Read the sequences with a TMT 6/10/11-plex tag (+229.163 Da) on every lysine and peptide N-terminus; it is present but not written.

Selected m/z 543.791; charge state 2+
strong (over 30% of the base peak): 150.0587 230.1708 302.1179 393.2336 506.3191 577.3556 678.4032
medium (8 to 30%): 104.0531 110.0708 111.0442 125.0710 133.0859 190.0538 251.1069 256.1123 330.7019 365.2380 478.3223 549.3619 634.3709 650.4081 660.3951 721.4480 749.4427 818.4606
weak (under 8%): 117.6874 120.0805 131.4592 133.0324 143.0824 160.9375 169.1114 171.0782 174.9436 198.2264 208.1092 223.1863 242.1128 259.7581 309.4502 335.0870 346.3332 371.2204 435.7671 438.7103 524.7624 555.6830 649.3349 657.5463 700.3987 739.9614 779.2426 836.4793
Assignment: YLATASTM
Match probability: 99%
Chemical formula: C45[13C]4H80N9[15N]O15S; Calculated monoisotopic mass: 1085.5630 Da; Share of listed intensity explained: 65%; From protein: Myelin basic protein (Mbp, P04370); Position in protein: 146-153; Specificity: one end was not made by the enzyme; Order not shown by the fragments: none
Annotation: 104.0531 [M immonium], 150.0587 [y1], 230.1708 [tag ion], 251.1069 [y2], 365.2380 [a1], 393.2336 [b1], 478.3223 [a2], 506.3191 [b2], 549.3619 [a3], 577.3556 [b3], 650.4081 [a4], 660.3951 [b4-H2O], 678.4032 [b4], 721.4480 [a5], 749.4427 [b5], 818.4606 [b6-H2O], 836.4793 [b6]

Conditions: The sample was taken from Mus musculus. The sample: material: brain myelin; mixed conditions: wild type and FA2H knockout at 6, 13 and 17 months. Peptides were produced with trypsin as the protease. Instrument of acquisition: LTQ Orbitrap Velos. Fragment peaks have been charge-reduced to 1+ wherever their charge could be determined.